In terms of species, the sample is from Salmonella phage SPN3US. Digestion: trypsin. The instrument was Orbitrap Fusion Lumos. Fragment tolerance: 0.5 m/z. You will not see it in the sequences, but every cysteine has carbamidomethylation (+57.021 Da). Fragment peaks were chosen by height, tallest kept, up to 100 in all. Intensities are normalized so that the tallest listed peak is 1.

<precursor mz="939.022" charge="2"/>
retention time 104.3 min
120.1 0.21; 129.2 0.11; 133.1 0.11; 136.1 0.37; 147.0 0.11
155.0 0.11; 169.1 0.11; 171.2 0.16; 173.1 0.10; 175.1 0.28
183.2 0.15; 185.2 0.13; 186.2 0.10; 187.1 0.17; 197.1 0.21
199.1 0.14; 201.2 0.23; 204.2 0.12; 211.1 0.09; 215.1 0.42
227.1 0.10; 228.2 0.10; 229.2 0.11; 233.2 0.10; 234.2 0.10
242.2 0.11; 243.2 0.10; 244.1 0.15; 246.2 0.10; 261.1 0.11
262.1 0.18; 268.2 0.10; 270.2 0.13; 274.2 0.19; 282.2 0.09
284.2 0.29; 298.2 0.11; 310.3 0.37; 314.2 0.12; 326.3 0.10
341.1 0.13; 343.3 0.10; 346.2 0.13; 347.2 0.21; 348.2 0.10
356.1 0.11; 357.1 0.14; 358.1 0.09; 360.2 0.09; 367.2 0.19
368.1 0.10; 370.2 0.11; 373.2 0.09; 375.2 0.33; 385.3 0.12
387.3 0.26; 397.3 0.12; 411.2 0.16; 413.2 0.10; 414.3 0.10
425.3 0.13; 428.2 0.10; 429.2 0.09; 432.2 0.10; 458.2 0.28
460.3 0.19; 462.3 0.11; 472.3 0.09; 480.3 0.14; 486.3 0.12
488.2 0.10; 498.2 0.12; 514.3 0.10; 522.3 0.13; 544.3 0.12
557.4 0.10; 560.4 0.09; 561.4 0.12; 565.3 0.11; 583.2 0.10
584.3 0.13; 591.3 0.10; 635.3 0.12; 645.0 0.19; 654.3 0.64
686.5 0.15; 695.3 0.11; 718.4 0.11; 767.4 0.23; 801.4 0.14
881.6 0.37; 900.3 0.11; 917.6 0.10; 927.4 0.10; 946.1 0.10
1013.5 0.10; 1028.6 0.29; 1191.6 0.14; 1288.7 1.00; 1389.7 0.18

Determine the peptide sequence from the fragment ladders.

Precursor at m/z 939.022 and 2+, hence neutral mass 1876.029 Da.

The y ions, taken from the C-terminus, build up from water plus a proton (19.018):
y1 175.1: +156.1 = R
y2 274.2: +99.1 = V
y3 387.3: +113.1 = L/I
y4 486.3: +99.0 = V
y5 557.4: +71.1 = A
y6 654.3: +96.9 = P
y7 767.4: +113.1 = L/I
y8 881.6: +114.2 = N
y9 1028.6: +147.0 = F
y10 1191.6: +163.0 = Y
y11 1288.7: +97.1 = P
y12 1389.7: +101.0 = T
What is left from the last y ion to MH+: 487.3 = a stretch that the mass alone does not identify

b series | from N-terminus | start H+ (1.007):
b2 215.1: +214.1 = a gap consistent with D + V, or L/I + T
b4 488.2: +273.1 = a gap consistent with C(+57.02) + L/I, or S + W

Sequence with mass gaps: {214.1}{273.1}TPYFNLPAVLVR. Leu and Ile weigh the same, so both are written L.

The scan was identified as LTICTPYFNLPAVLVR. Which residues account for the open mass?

LT weighs 214.132, for the gap of 214.1.
IC(cam) weighs 273.115, for the gap of 273.1.
Its calculated mass is 1876.028 Da, and the precursor gives 1876.029.

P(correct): 0.98
Peak annotations: 175.1 (y1+), 274.2 (y2+), 387.3 (y3+), 486.3 (y4+), 557.4 (y5+), 654.3 (y6+), 767.4 (y7+), 881.6 (y8+), 1028.6 (y9+), 1191.6 (y10+), 1288.7 (y11+), 645.0 (y11++), 1389.7 (y12+), 695.3 (y12++), 215.1 (b2+), 488.2 (b4+), 370.2 (y3-NH3+), 197.1 (b2-H2O+), 310.3 (b3-H2O+), 187.1 (a2+), 460.3 (a4+), 561.4 (a5+), 686.5 (b6+ or y12-H2O++), 120.1 (imm F), 136.1 (imm Y)